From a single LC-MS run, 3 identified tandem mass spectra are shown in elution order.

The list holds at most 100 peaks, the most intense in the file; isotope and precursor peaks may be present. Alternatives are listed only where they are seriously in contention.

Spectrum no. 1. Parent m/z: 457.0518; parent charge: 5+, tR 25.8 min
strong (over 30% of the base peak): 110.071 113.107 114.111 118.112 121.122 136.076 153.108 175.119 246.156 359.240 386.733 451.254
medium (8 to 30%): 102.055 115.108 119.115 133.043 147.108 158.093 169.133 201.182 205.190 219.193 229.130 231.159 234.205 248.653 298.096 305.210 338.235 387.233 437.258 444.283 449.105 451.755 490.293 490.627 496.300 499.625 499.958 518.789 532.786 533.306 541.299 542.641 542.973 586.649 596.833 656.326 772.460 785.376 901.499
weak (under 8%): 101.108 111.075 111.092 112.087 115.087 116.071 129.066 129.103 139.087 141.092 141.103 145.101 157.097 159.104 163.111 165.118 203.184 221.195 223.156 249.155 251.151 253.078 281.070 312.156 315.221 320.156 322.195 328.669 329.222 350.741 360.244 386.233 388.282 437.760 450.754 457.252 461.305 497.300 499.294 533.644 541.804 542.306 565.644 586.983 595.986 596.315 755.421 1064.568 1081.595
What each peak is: 175.119 is y(1); 246.156 is y(2); 359.240 is y(3); 496.300 is y(4); 248.653 is y(4)^2; 656.326 is y(5); 328.669 is y(5)^2; 785.376 is y(6); 461.305 is b(1); 231.159 is b(1)^2; 329.222 is b(3)^2; 772.460 is b(4); 386.733 is b(4)^2; 901.499 is b(5); 451.254 is b(5)^2; 1064.568 is b(6); 532.786 is b(6)^2; 499.625 is b(7)^3; 542.641 is b(8)^3; 595.986 is b(9)^3; 158.093 is y(1)-17; 229.130 is y(2)-17; 320.156 is y(5)-17^2; 755.421 is b(4)-17; 223.156 is int HL-28; 251.151 is int HL; 298.096 is int C(cam)H; 312.156 is int PVD; 102.055 is imm. E; 110.071 is imm. H; 112.087 is imm. R-17; 133.043 is imm. C(cam); 136.076 is imm. Y; 305.210 is tag ion; 113.107 is tag reporter; 114.111 is tag reporter; 115.108 is tag reporter; 118.112 is tag reporter; 119.115 is tag reporter; 121.122 is tag reporter; 111.075 is imm. H iso1; 249.155 is y(4)^2 iso1; 360.244 is y(3) iso1; 387.233 is b(4)^2 iso1; 451.755 is b(5)^2 iso1; 497.300 is y(4) iso1; 499.958 is b(7)^3 iso1; 542.973 is b(8)^3 iso1; 596.315 is b(9)^3 iso1
Proposed sequence: (itraq8)-RPVDEYK(itraq8)EC(cam)HLAR
How sure: 99%

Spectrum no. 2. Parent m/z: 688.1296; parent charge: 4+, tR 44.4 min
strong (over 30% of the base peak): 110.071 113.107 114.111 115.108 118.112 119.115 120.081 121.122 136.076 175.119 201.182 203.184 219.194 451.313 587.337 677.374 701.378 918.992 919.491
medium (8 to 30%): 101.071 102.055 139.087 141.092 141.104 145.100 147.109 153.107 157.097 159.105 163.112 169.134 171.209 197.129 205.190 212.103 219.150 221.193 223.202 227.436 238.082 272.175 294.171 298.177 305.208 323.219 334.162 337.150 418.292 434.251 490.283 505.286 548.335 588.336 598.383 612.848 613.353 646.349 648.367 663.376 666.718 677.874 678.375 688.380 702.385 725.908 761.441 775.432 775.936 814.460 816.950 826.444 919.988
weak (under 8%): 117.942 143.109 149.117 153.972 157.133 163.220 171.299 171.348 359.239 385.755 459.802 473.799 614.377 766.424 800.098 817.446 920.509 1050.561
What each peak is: 175.119 is y(1); 359.239 is y(3); 490.283 is y(4); 587.337 is y(5); 294.171 is y(5)^2; 701.378 is y(6); 814.460 is y(7); 434.251 is b(1); 505.286 is b(2); 548.335 is b(5)^2; 612.848 is b(6)^2; 677.374 is b(7)^2; 725.908 is b(8)^2; 775.432 is b(9)^2; 918.992 is b(12)^2; 766.424 is b(9)-18^2; 816.950 is b(10)-18^2; 298.177 is int PVT; 102.055 is imm. E; 113.107 is tag reporter; 114.111 is tag reporter; 115.108 is tag reporter; 118.112 is tag reporter; 119.115 is tag reporter; 121.122 is tag reporter; 588.336 is y(5) iso1; 613.353 is b(6)^2 iso1; 677.874 is b(7)^2 iso1; 678.375 is b(7)^2 iso2; 702.385 is y(6) iso1; 775.936 is b(9)^2 iso1; 817.446 is b(10)-18^2 iso1; 919.491 is b(12)^2 iso1; 919.988 is b(12)^2 iso2
Proposed sequence: (itraq8)-EAGTK(itraq8)EEPVTADVINPMALR
How sure: 99%

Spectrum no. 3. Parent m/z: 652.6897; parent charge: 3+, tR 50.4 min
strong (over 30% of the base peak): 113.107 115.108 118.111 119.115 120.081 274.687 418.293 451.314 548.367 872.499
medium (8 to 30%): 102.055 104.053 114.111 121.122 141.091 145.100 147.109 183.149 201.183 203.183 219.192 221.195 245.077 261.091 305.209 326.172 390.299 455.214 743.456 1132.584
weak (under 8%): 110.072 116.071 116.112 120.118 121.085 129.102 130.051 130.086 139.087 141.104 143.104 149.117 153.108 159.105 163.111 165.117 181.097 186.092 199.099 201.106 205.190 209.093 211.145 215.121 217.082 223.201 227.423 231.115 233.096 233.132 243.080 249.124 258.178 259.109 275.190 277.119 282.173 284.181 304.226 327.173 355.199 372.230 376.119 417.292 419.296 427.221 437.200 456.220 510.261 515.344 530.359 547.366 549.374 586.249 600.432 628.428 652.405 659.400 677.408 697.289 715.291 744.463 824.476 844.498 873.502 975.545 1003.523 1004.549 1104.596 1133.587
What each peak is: 451.314 is y(1); 548.367 is y(2); 274.687 is y(2)^2; 677.408 is y(3); 824.476 is y(4); 418.293 is b(1); 515.344 is b(2); 628.428 is b(3); 743.456 is b(4); 872.499 is b(5); 1132.584 is b(7); 530.359 is y(2)-18; 659.400 is y(3)-18; 390.299 is a(1); 600.432 is a(3); 844.498 is a(5); 183.149 is int PI-28; 211.145 is int PI; 217.082 is int DE-28; 233.096 is int EM-28; 243.080 is int EM-18; 245.077 is int DE; 261.091 is int EM; 326.172 is int PID; 586.249 is int PIDEM; 715.291 is int PIDEME; 102.055 is imm. E; 104.053 is imm. M; 305.209 is tag ion; 113.107 is tag reporter; 114.111 is tag reporter; 115.108 is tag reporter; 116.112 is tag reporter; 118.111 is tag reporter; 119.115 is tag reporter; 120.118 is tag reporter; 121.122 is tag reporter; 275.190 is y(2)^2 iso1; 327.173 is int PID iso1; 419.296 is b(1) iso1; 549.374 is y(2) iso1; 744.463 is b(4) iso1; 873.502 is b(5) iso1; 1133.587 is b(7) iso1
Proposed sequence: (itraq8)-LPIDEMEFEPK(itraq8)
How sure: 99%

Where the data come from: Organism(s): Capra hircus. The sample: strain: Anhui white goat; material: ovary; itraq mix: prepubertal and pubertal ovaries. The proteins were cleaved with trypsin. MS used: Q Exactive HF.